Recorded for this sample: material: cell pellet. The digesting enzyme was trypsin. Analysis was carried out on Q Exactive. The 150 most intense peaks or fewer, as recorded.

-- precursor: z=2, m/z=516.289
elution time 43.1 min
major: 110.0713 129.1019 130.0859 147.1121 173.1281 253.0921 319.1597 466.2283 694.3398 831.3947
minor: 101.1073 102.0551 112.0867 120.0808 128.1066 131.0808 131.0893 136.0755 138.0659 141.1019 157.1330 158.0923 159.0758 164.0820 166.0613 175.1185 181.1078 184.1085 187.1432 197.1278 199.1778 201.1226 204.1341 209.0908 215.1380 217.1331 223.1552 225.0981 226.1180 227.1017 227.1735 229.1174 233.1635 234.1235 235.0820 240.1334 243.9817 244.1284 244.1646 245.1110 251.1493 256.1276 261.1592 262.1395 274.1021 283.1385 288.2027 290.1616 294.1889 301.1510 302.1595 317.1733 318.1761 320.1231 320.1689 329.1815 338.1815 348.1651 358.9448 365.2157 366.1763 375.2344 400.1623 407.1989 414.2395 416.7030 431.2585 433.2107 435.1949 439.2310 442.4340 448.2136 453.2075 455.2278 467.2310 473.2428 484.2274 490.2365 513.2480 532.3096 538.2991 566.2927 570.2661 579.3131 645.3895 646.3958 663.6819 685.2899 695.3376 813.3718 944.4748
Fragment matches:
m/z 129.10: y1-H2O
m/z 130.09: y1-NH3
m/z 147.11: y1
m/z 274.10: b3
m/z 159.08: b2
m/z 532.31: y5
m/z 318.18: y3
m/z 645.39: y6
m/z 301.15: y3-NH3
m/z 204.13: y2
m/z 131.08: a2
m/z 131.09: y1-NH3 M+1
m/z 101.11: imm. K
m/z 431.26: y4
m/z 646.40: y6 M+1
Proposed sequence: TGDIITLNGK - fairly confident
PTMs: none
Molecular formula: C44H78N12O16
Calculated mass: 1030.5659 Da
Intensity explained: 20%
Bonds covered: 8 of 9
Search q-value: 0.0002
Source protein: Pyruvate kinase (HMPREF9195_00293, A0AA87NN21)
Residues: 565-574
Residues whose order the peaks leave open: T1-G2